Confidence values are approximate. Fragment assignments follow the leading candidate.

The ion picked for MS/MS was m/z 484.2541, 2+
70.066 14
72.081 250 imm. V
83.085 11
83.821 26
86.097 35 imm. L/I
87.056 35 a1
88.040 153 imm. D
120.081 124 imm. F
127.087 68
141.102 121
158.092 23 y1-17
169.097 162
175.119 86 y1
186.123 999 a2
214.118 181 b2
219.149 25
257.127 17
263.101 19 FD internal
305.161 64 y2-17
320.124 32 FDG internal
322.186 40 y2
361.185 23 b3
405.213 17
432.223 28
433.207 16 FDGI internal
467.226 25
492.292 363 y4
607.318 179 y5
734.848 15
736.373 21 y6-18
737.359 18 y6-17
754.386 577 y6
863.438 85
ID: NVFDGIFR (99%)
Modifications: none
Precursor mass error: +1.4 ppm
Share of listed intensity explained: 84%
Bonds covered: 5 of 7
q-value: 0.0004
From protein: Plasma membrane calcium-transporting ATPase 2 (Atp2b2, Q9R0K7)
Species: Mus musculus
Neutral mass: 966.494 Da
Order not fixed by the main ion series: N1-V2, G5-I6

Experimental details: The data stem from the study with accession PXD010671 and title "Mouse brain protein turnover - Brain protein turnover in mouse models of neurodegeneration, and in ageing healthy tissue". The sample was prepared from Mus musculus. The sample: medium: heavy lysine (13C6-lysine) diet. Peptides were produced with trypsin as the protease. Instrument used: Q Exactive. Fragmentation used: HCD.